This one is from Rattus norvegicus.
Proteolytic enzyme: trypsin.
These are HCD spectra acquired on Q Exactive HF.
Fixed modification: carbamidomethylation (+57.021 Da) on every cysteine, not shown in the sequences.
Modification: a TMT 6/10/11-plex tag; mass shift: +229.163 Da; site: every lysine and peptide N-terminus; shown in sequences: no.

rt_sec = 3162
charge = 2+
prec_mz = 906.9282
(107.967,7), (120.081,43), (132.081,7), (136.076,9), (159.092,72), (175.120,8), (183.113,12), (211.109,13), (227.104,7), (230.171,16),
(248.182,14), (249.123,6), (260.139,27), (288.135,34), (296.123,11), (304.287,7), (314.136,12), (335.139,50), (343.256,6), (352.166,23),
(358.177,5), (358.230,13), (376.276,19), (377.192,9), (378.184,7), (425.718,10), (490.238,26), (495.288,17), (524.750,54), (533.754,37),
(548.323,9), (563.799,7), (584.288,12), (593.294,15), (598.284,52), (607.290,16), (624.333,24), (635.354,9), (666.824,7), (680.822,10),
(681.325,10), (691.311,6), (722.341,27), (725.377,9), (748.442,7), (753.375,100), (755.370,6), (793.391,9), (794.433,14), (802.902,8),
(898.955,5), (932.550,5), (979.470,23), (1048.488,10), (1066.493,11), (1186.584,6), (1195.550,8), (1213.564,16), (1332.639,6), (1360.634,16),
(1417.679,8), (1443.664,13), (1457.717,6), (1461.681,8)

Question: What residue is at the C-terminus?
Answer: F (phenylalanine).

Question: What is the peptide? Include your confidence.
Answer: QHEEPESFFTWF
Assignment confidence: 0.99

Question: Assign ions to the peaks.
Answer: b4 at 753.375; imm. W at 159.092; b7-H2O++ at 524.750; b8-H2O++ at 598.284; imm. F at 120.081; b7++ at 533.754; int(TW) at 288.135; int(TW-CO) at 260.139; b10-H2O++ at 722.341; b6++ at 490.238; b3 at 624.333; y2 at 352.166; b6 at 979.470; b2 at 495.288; b8 at 1213.564; b8++ at 607.290; b9 at 1360.634; whole tag at 230.171; b10-H2O at 1443.664; b1 at 358.230; int(PES) at 314.136; b7 at 1066.493; int(PES-H2O) at 296.123; b9++ isotope at 681.325; b7-H2O at 1048.488; b9++ at 680.822; a4 at 725.377; b8-H2O at 1195.550; b10 at 1461.681; int(EP) at 227.104; int(FT) at 249.123; a9 at 1332.639